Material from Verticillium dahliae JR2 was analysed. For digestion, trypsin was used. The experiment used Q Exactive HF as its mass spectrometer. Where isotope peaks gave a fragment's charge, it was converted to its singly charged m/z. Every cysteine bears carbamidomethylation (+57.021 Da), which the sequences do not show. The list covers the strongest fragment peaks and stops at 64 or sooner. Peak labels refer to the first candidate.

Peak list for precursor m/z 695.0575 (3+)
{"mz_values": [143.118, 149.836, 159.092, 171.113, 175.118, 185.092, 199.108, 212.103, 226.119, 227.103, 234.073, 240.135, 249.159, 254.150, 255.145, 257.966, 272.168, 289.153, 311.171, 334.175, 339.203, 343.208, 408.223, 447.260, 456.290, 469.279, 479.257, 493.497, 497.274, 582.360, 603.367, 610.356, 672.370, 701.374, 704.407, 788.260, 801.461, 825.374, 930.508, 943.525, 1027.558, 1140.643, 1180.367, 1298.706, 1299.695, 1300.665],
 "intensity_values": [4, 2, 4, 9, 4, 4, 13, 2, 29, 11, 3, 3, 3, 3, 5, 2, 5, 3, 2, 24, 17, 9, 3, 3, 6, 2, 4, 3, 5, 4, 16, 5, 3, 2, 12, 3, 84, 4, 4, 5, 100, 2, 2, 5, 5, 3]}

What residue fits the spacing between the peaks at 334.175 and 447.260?
The spacing of 113.085 matches leucine or isoleucine (L/I), whose residue mass is 113.084.

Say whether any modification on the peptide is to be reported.
No.

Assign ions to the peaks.
175.118 (y1 +R) | 272.168 (y2 +P) | 343.208 (y3 +A) | 456.290 (y4 +L) | 603.367 (y5 +F) | 704.407 (y6 +T) | 801.461 (y7 +P) | 930.508 (y8 +E) | 1027.558 (y9 +P) | 1140.643 (y10 +L) | 1298.706 (y12 +SA) | 171.113 (b2 +GL) | 334.175 (b3 +Y) | 447.260 (b4 +L) | 672.370 (b6 +PQ) | 943.525 (b9 +ISA) | 255.145 (y2-NH3) | 143.118 (a2) | 199.108 (int PT) | 226.119 (int PQ) | 227.103 (int PE) | 339.203 (int LPQ) | 497.274 (int PQISA) | 610.356 (int PQISAL)

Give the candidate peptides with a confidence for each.
  GLYLPQISALPEPTFLAPR 0.99

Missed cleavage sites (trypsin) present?
There are none.

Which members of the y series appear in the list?
y1, y2, y3, y4, y5, y6, y7, y8, y9, y10 and y12.